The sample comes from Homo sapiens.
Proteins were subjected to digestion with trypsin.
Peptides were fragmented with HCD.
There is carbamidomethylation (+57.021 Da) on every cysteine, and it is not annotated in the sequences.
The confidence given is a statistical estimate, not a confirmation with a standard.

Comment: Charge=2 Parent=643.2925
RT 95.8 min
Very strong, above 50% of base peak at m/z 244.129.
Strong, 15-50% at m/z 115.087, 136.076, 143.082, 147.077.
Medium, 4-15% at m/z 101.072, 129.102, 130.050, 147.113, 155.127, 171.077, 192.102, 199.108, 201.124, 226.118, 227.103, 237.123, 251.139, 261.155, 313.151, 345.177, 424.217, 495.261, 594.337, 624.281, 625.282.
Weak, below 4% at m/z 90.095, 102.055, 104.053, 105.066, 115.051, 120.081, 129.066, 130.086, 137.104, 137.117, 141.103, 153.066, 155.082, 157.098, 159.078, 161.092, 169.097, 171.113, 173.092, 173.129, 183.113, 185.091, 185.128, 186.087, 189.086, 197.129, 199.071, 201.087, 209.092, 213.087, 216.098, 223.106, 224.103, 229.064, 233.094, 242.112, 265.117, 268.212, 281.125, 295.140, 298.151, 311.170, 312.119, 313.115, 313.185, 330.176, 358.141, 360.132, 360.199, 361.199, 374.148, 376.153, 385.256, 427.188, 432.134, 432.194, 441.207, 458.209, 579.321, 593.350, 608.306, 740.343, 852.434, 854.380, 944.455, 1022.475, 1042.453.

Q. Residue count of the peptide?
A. Residues: 11.

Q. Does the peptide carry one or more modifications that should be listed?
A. Yes, the peptide carries carbamylation on the N-terminus.

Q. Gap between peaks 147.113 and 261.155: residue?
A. The difference is 114.042, which corresponds to asparagine (N), residue mass 114.043.

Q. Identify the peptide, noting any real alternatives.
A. [Carbamyl]-VTSTNNMAYNK, near certain

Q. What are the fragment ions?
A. 147.113 = y1+, 261.155 = y2+, 424.217 = y3+, 495.261 = y4+, 740.343 = y6+, 854.380 = y7+, 1042.453 = y9+, 143.082 = b1+, 244.129 = b2+, 129.102 = y1-H2O+, 130.086 = y1-NH3+, 226.118 = b2-H2O+, 313.151 = b3-H2O+, 115.087 = a1+, 161.092 = internal TS-CO, 171.077 = internal TS-H2O, 189.086 = internal TS, 216.098 = internal TN, 360.132 = internal NNM, 104.053 = M immonium, 136.076 = Y immonium

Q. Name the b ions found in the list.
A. b1 and b2.

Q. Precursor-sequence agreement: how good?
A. With a calculated m/z of 643.2957, the error comes to -5.0 ppm.

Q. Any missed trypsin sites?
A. None.